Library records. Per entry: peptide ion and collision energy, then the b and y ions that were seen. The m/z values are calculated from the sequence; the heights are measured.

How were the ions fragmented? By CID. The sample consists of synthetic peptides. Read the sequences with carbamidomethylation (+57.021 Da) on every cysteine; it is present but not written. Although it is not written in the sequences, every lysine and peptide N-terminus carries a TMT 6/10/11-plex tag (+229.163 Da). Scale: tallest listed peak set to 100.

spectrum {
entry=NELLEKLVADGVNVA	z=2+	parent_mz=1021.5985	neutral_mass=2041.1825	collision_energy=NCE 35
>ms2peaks
'344.213': 2 b1
'473.256': 2 b2
'586.340': 3 b3
'649.908': 5 b7++
'672.390': 3 y11++
'699.424': 8 b4
'728.932': 3 y12++
'734.961': 7 b9++
'744.389': 4 y8
'785.474': 7 y13++
'792.474': 52 b10++
'820.985': 12 b11++
'828.466': 6 b5
'849.996': 7 y14++
'857.473': 9 y9
'870.519': 27 b12++
'927.540': 38 b13++
'977.075': 100 b14++
'1185.724': 4 b6
'1214.731': 1 y10
'1298.808': 2 b7
'1397.877': 6 b8
'1456.857': 1 y12
'1468.914': 2 b9
'1569.941': 2 y13
'1583.941': 2 b10
'1698.984': 2 y14
'1740.031': 1 b12
}

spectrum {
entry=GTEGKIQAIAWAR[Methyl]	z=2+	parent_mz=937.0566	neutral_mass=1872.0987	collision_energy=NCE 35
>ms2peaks
'287.192': 2 b1
'388.239': 6 b2
'415.238': 2 y7++
'446.251': 6 y3
'517.288': 35 y4
'522.826': 4 b6++
'574.303': 5 b4
'586.856': 15 b7++
'622.374': 44 b8++
'630.372': 9 y5
'650.409': 3 y9++
'678.916': 93 b9++
'701.409': 15 y6
'714.435': 79 b10++
'743.441': 12 y11++
'793.964': 32 y12++
'807.474': 78 b11++
'829.468': 26 y7
'842.993': 100 b12++
'931.561': 3 b5
'942.552': 9 y8
'1044.645': 20 b6
'1172.704': 18 b7
'1243.741': 17 b8
'1299.810': 4 y9
'1356.831': 52 y10
'1427.862': 14 b10
'1485.874': 6 y11
'1586.922': 4 y12
'1613.942': 7 b11
'1684.979': 13 b12
}

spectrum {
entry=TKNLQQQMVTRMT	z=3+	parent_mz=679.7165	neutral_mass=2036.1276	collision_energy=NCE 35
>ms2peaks
'251.106': 2 y2
'331.218': 5 b1
'344.742': 6 b2++
'401.763': 34 b3++
'407.207': 5 y3
'433.715': 3 y7++
'458.305': 39 b4++
'508.255': 42 y4
'522.334': 87 b5++
'586.364': 79 b6++
'607.323': 29 y5
'650.393': 100 b7++
'688.476': 2 b2
'715.913': 63 b8++
'738.364': 32 y6
'765.447': 29 b9++
'802.519': 8 b3
'815.971': 10 b10++
'853.966': 16 y12++
'866.422': 27 y7
'894.022': 8 b11++
'915.603': 10 b4
'959.542': 3 b12++
'994.481': 31 y8
'1043.661': 10 b5
'1122.539': 13 y9
'1171.720': 3 b6
'1235.624': 5 y10
'1349.666': 3 y11
}

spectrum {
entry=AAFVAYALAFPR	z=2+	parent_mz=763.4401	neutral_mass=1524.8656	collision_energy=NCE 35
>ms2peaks
'272.172': 13 y2
'301.207': 42 b1
'372.244': 53 b2
'419.240': 12 y3
'490.277': 19 y4
'519.313': 96 b3
'603.361': 19 y5
'618.381': 81 b4
'674.398': 27 y6
'689.418': 80 b5
'837.462': 47 y7
'852.482': 35 b6
'908.499': 100 y8
'923.519': 62 b7
'1007.567': 76 y9
'1036.603': 39 b8
'1107.640': 57 b9
'1154.636': 68 y10
'1225.673': 84 y11
'1254.708': 17 b10
'1351.761': 2 b11
}

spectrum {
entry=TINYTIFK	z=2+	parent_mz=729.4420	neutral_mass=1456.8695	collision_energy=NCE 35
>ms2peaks
'331.218': 39 b1
'376.276': 45 y1
'444.302': 31 b2
'523.344': 100 y2
'558.345': 51 b3
'564.337': 1 y7++
'636.428': 45 y3
'721.408': 55 b4
'737.476': 54 y4
'822.456': 47 b5
'900.539': 46 y5
'935.540': 48 b6
'1014.582': 83 y6
'1082.608': 32 b7
'1127.666': 46 y7
}

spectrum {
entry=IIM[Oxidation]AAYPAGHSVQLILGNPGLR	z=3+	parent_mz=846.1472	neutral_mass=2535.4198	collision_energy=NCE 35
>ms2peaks
'343.254': 10 b1
'442.277': 25 y4
'456.338': 8 b2
'556.320': 18 y5
'590.364': 5 y11++
'603.374': 12 b3
'613.342': 92 y6
'633.880': 5 y12++
'635.844': 35 b10++
'674.411': 10 b4
'679.360': 48 b11++
'702.410': 8 y13++
'726.426': 73 y7
'728.895': 18 b12++
'730.920': 10 y14++
'745.448': 25 b5
'766.439': 2 y15++
'792.924': 100 b13++
'814.965': 55 y16++
'839.510': 20 y8
'849.466': 38 b14++
'896.497': 12 y17++
'906.008': 88 b15++
'908.511': 62 b6
'932.015': 5 y18++
'952.594': 50 y9
'962.550': 65 b16++
'967.534': 5 y19++
'991.061': 10 b17++
'1005.564': 2 b7
'1041.052': 2 y20++
'1048.082': 40 b18++
'1076.601': 15 b8
'1080.652': 65 y10
'1097.594': 5 y21++
'1133.623': 25 b9
'1179.721': 35 y11
'1181.661': 10 b21++
'1266.753': 38 y12
'1270.682': 2 b10
'1403.812': 2 y13
'1460.833': 5 y14
'1531.870': 2 y15
'1628.923': 5 y16
}

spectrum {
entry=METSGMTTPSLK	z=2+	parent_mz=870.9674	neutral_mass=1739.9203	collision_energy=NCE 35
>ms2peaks
'361.211': 10 b1
'376.276': 26 y1
'489.360': 11 y2
'490.253': 27 b2
'576.392': 4 y3
'591.301': 16 b3
'626.344': 1 y10++
'673.445': 100 y4
'678.333': 13 b4
'735.354': 28 b5
'774.492': 25 y5
'875.540': 11 y6
'967.443': 22 b7
'1006.580': 14 y7
'1063.602': 19 y8
'1068.490': 35 b8
'1150.634': 17 y9
'1251.682': 22 y10
'1252.575': 17 b10
'1365.659': 11 b11
'1380.724': 13 y11
}

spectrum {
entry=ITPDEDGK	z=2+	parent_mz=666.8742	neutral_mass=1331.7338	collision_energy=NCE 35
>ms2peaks
'343.254': 24 b1
'376.276': 6 y1
'433.297': 100 y2
'444.302': 32 b2
'445.227': 3 y6++
'495.751': 2 y7++
'548.324': 11 y3
'656.382': 44 b4
'677.367': 29 y4
'785.424': 9 b5
'792.394': 4 y5
'889.446': 54 y6
'900.451': 84 b6
'957.473': 3 b7
'990.494': 43 y7
}

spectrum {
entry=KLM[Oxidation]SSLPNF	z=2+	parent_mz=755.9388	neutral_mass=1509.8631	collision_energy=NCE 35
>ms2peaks
'280.129': 4 y2
'377.182': 52 y3
'490.266': 4 y4
'511.309': 35 b5++
'567.852': 100 b6++
'587.428': 9 b1
'616.378': 13 b7++
'664.330': 4 y6
'673.399': 52 b8++
'700.512': 9 b2
'1021.612': 13 b5
'1134.696': 83 b6
}

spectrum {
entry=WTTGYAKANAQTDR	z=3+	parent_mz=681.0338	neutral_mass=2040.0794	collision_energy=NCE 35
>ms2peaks
'388.188': 3 y7++
'416.250': 7 b1
'517.297': 2 b2
'519.252': 1 y4
'566.817': 3 y8++
'590.289': 3 y5
'602.336': 6 y9++
'618.345': 4 b3
'633.866': 11 b7++
'669.385': 6 b8++
'704.332': 4 y6
'712.378': 9 y11++
'726.406': 15 b9++
'761.925': 15 b10++
'762.902': 11 y12++
'775.369': 6 y7
'813.426': 30 y13++
'825.954': 8 b11++
'838.430': 4 b5
'876.478': 3 b12++
'909.467': 2 b6
'933.991': 100 b13++
'1132.627': 1 y8
'1203.664': 2 y9
'1451.805': 2 b9
}

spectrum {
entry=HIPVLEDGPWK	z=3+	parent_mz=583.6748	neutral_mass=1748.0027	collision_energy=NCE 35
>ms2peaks
'281.681': 1 y2++
'289.187': 6 b3++
'330.208': 100 y3++
'338.721': 28 b4++
'358.718': 32 y4++
'367.229': 4 b1
'376.276': 65 y1
'395.263': 27 b5++
'416.232': 8 y5++
'459.784': 40 b6++
'480.313': 40 b2
'517.298': 41 b7++
'537.295': 12 y7++
'545.808': 71 b8++
'562.355': 34 y2
'577.366': 1 b3
'594.335': 6 b9++
'635.356': 14 y9++
'659.408': 55 y3
'676.434': 26 b4
'687.374': 19 b10++
'716.429': 31 y4
'789.518': 21 b5
'831.456': 20 y5
'918.561': 14 b6
'960.499': 7 y6
'1033.588': 14 b7
'1073.583': 2 y7
'1090.609': 29 b8
}

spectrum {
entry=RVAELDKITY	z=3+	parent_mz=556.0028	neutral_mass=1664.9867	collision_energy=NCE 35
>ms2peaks
'182.081': 6 y1
'283.129': 12 y2
'343.213': 24 b4++
'386.271': 6 b1
'399.755': 9 b5++
'457.269': 100 b6++
'491.295': 3 y6++
'635.898': 38 b7++
'685.419': 3 b4
'692.440': 44 b8++
'742.964': 6 b9++
'753.471': 38 y4
'868.498': 6 y5
'913.530': 12 b6
'981.582': 6 y6
}

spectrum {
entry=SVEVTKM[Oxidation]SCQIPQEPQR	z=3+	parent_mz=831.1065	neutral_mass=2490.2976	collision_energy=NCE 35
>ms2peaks
'400.230': 33 y3
'551.847': 17 b6++
'754.384': 100 y6
'812.926': 50 b10++
'869.468': 50 b11++
'1046.545': 67 b14++
}